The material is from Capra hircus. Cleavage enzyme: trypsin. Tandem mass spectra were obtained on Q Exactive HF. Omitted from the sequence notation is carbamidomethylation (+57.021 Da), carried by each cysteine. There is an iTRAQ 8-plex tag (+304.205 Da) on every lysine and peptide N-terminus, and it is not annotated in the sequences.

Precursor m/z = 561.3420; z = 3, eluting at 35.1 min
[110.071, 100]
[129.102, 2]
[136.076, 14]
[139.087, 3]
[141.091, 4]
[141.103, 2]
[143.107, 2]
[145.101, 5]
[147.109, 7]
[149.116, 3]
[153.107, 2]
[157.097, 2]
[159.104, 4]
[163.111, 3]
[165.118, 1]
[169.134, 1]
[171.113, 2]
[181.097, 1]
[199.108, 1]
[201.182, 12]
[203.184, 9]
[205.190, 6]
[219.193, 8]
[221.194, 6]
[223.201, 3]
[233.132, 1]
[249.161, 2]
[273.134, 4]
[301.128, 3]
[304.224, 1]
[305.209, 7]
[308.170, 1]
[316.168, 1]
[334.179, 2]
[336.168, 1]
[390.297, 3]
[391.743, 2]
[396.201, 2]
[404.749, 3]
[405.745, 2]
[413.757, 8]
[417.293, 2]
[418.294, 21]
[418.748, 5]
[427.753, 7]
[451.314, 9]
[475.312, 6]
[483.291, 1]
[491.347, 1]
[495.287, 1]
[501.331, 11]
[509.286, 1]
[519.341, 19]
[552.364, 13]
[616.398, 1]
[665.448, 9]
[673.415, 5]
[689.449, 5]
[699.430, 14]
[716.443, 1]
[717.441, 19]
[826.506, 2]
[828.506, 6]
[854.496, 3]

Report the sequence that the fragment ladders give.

The uncharged mass of the precursor at m/z 561.3420 (3+) is 1681.004 Da.

The y ions, taken from the C-terminus, build up from water plus a proton (19.018):
y1 451.314: +432.296 = K(+304.21)
y2 552.364: +101.050 = T
y3 665.448: +113.084 = L/I
y4 828.506: +163.058 = Y
The gap from the last y ion to the whole peptide (MH+) is 853.51, which corresponds to a gap of unknown composition

b series, reading in from the N-terminus, initial value a proton (1.007):
b1 418.294: +417.287 = L/I with the terminal +304.21
b2 519.341: +101.047 = T
b3 616.398: +97.057 = P
b4 717.441: +101.043 = T
b5 854.496: +137.055 = H

The matched peptide is LTPTHYLTK, calculated mass 1681.002 Da. The masses do not tell L from I, so that choice is not read from the ladders.

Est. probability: 99%
Fragment annotation:
Imm-H: 110.071
b1: 418.294
b2: 519.341
b4: 717.441
Imm-Y: 136.076
b4-H2O: 699.430
y2: 552.364
b2-H2O: 501.331
y3: 665.448
y1: 451.314
b5²⁺: 427.753
whole tag: 305.209
y4: 828.506
b5-H2O²⁺: 418.748
a4: 689.449
internal-HY-CO: 273.134
b5: 854.496
internal-HY: 301.128
a1: 390.297
internal-TP-CO: 171.113
a5: 826.506
y5²⁺: 483.291
a2: 491.347
internal-PTH: 336.168
internal-TP: 199.108
b3: 616.398
internal-TP-H2O: 181.097
b6²⁺: 509.286